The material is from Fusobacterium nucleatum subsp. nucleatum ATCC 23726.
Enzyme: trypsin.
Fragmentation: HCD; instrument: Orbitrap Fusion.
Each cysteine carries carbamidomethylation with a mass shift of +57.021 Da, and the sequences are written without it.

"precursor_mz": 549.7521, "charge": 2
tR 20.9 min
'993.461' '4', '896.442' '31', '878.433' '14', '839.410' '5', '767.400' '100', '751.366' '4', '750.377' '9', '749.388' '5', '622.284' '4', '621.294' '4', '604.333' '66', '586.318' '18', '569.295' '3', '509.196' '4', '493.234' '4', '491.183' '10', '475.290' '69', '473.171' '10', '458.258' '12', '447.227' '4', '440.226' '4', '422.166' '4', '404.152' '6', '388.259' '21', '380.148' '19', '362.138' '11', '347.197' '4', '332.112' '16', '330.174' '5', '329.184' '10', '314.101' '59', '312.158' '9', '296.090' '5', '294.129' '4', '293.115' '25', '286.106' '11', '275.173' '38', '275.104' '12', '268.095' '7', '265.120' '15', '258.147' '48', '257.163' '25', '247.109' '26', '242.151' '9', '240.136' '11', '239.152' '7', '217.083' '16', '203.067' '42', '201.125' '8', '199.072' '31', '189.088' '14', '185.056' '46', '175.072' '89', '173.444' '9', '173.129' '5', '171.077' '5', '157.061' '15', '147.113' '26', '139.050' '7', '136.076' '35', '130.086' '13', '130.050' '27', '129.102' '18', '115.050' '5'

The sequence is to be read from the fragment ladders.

The precursor sits at m/z 549.7521 with charge 2+, so the neutral mass is 1097.490 Da.

y ions, from the C-terminus, starting at water plus a proton (19.018):
y1 147.113: +128.095 = K
y2 275.173: +128.060 = Q
y3 388.259: +113.086 = L/I
y4 475.290: +87.031 = S
y5 604.333: +129.043 = E
y6 767.400: +163.067 = Y
y7 896.442: +129.042 = E
The gap from the last y ion to the whole peptide (MH+) is 202.05, which corresponds to a gap (could be D + S, in either order)

b series, reading in from the N-terminus, initial value a proton (1.007):
b2 203.067: +202.060 = a gap (could be A + M, or D + S, in either order)
b3 332.112: +129.045 = E

Combined: [202.060 Da]EYESLQK. These steps give only the mass of each gap. Each L may be isoleucine.

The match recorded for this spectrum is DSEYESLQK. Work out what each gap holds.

DS accounts for the 202.060 gap (calc. 202.059).
Peptide mass: 1097.488 Da (calculated).

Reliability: 99%
Fragment assignments:
129.102: y1-H2O+
130.086: y1-NH3+
136.076: imm. Y
147.113: y1+
173.129: internal SL-CO
175.072: a2+
185.056: b2-H2O+
189.088: internal SE-CO
199.072: internal SE-H2O
201.125: internal SL
203.067: b2+
217.083: internal SE
242.151: internal LQ
257.163: y2-H2O+
258.147: y2-NH3+
265.120: internal EY-CO
275.104: internal EY-H2O
275.173: y2+
293.115: internal EY
314.101: b3-H2O+
329.184: internal SLQ
332.112: b3+
362.138: internal SEY-H2O
380.148: internal SEY
388.259: y3+
458.258: y4-NH3+
475.290: y4+
493.234: internal YESL
586.318: y5-H2O+
604.333: y5+
749.388: y6-H2O+
750.377: y6-NH3+
767.400: y6+
878.433: y7-H2O+
896.442: y7+